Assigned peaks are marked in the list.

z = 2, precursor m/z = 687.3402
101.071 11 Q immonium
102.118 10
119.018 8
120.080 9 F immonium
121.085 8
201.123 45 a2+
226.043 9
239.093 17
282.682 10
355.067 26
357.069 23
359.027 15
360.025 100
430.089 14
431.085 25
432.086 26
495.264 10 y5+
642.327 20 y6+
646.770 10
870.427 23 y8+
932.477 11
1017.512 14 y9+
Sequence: DLQFLDFGSGFK
Estimated confidence: fairly confident
PTMs: none; Calculated mass: 1372.6663 Da; Error: -0.3 ppm; Backbone bonds with an ion: 4 of 11; Protein match: Diaminopimelate decarboxylase (lysA, A0A1M5PYZ0); Position in protein: 209-220; Organism: Flavobacterium johnsoniae; Precursor neutral mass: 1372.666 Da; Residues the ladder does not order: D1-Q3, L5-D6, G8-K12

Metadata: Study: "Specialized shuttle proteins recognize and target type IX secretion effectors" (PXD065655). The analysed material came from Flavobacterium johnsoniae. The peptides come from proteins digested with trypsin. MS used: Q Exactive Plus. The software merged each recognised isotope cluster into one peak at charge 1.